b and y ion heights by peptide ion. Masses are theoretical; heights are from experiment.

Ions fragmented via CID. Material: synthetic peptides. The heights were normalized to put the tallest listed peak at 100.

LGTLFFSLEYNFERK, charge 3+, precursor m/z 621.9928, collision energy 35
-----
272.160 (rel. 3) "b(3)"
303.214 (rel. 3) "y(2)"
428.719 (rel. 7) "y(6)²⁺"
532.313 (rel. 7) "b(5)"
593.299 (rel. 7) "y(9)²⁺"
666.833 (rel. 38) "y(10)²⁺"
740.367 (rel. 100) "y(11)²⁺"
796.909 (rel. 59) "y(12)²⁺"
847.433 (rel. 55) "y(13)²⁺"
875.944 (rel. 41) "y(14)²⁺"
-----

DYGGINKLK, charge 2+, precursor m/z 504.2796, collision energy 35
-----
147.113 (rel. 1) "y(1)"
251.671 (rel. 3) "y(4)²⁺"
260.197 (rel. 3) "y(2)"
279.098 (rel. 9) "b(2)"
336.119 (rel. 3) "b(3)"
336.724 (rel. 2) "y(6)²⁺"
365.235 (rel. 27) "y(7)²⁺"
388.292 (rel. 1) "y(3)"
393.140 (rel. 6) "b(4)"
446.766 (rel. 100) "y(8)²⁺"
615.419 (rel. 5) "y(5)"
672.440 (rel. 11) "y(6)"
729.462 (rel. 62) "y(7)"
748.362 (rel. 3) "b(7)"
861.446 (rel. 14) "b(8)"
-----

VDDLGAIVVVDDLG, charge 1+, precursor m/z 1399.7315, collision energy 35
-----
571.272 (rel. 1) "b(6)"
684.356 (rel. 19) "b(7)"
716.383 (rel. 6) "y(7)"
783.425 (rel. 32) "b(8)"
829.467 (rel. 2) "y(8)"
882.493 (rel. 44) "b(9)"
900.504 (rel. 1) "y(9)"
957.525 (rel. 1) "y(10)"
981.562 (rel. 35) "b(10)"
1096.589 (rel. 6) "b(11)"
1211.615 (rel. 49) "b(12)"
1324.699 (rel. 100) "b(13)"
-----